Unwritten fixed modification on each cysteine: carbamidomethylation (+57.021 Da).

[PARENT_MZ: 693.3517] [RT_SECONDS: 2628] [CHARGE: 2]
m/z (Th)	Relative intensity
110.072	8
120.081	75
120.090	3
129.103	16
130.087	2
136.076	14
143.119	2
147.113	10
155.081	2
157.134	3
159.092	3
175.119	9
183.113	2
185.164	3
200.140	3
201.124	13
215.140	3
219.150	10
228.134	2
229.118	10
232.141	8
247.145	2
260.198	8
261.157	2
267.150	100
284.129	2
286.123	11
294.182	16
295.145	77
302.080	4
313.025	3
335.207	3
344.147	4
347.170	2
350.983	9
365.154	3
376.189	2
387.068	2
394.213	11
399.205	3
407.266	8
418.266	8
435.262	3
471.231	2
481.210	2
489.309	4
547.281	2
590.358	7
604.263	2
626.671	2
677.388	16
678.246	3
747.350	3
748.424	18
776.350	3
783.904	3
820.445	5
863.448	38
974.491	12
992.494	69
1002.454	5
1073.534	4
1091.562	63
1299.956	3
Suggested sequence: FFVEDASTASALK
Assignment confidence: 99%
Mods: none
Molecular formula: C63H96N14O21
Calculated mass: 1384.6874 Da
Precursor mass error: +1.0 ppm
Matched intensity: 77%
Protein match: Nuclear RNA export factor 1 (NXF1, Q9UBU9)
Residues: 161-173
Taxon: Homo sapiens
Neutral mass: 1384.689 Da
Order not fixed by the main ion series: S10-A11
Fragment ions: 147.113: y1 | 260.198: y2 | 418.266: y4 | 489.309: y5 | 590.358: y6 | 677.388: y7 | 748.424: y8 | 863.448: y9 | 992.494: y10 | 1091.562: y11 | 295.145: b2 | 394.213: b3 | 129.103: y1-H2O | 130.087: y1-NH3 | 974.491: y10-H2O | 267.150: a2 | 201.124: internal-VE-CO | 219.150: internal-FV-CO | 229.118: internal-VE | 247.145: internal-FV | 344.147: internal-VED | 376.189: internal-FVE | 120.081: immonium F

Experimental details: Sample origin: Homo sapiens. The fragmentation method was HCD.